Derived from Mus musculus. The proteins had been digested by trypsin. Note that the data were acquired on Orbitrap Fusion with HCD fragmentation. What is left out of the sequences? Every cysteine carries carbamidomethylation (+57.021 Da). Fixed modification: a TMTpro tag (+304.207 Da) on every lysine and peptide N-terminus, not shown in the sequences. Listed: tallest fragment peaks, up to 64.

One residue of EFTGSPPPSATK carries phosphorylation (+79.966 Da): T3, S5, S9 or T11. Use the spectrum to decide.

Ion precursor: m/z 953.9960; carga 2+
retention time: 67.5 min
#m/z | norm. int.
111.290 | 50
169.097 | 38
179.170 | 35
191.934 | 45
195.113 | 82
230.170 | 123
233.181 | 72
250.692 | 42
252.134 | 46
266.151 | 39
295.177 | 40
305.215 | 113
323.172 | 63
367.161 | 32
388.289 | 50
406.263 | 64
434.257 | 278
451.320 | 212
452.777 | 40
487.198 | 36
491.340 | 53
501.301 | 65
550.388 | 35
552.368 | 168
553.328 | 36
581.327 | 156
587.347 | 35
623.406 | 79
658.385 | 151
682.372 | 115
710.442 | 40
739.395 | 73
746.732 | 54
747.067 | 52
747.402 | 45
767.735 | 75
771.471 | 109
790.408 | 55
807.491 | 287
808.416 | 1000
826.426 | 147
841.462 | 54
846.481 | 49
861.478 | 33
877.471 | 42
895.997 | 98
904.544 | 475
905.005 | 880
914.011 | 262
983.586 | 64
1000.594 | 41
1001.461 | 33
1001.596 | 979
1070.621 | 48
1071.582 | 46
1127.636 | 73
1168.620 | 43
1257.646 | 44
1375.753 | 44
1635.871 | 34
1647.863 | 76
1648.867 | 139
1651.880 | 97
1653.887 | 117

S5 fits b3 at 682.372 and b4 at 739.395; the alternative, T3, fails to. Take y5 at 807.491, y6 at 904.544 and y7 at 1001.596: this evidence fits S5 and not S9. Take y5 at 807.491, y6 at 904.544 and y7 at 1001.596: this evidence fits S5 and not T11. Assigned site S5: EFTGS[Phospho]PPPSATK.

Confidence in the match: 0.99
Peak annotations: 195.113 = internal-PP | 305.215 = cleaved tag | 406.263 = a1 | 434.257 = b1 | 451.320 = y1 | 452.777 = y6++ | 501.301 = y7++ | 552.368 = y2 | 553.328 = a2 | 581.327 = b2 | 623.406 = y3 | 682.372 = b3 | 710.442 = y4 | 739.395 = b4 | 807.491 = y5 | 808.416 = b5-H3PO4 | 904.544 = y6 | 905.005 = prec-H3PO4++ | 983.586 = y7-H2O | 1001.596 = y7 | 1070.621 = y8-H3PO4 | 1127.636 = y9-H3PO4 | 1257.646 = b10-H3PO4 | 1375.753 = y11-H3PO4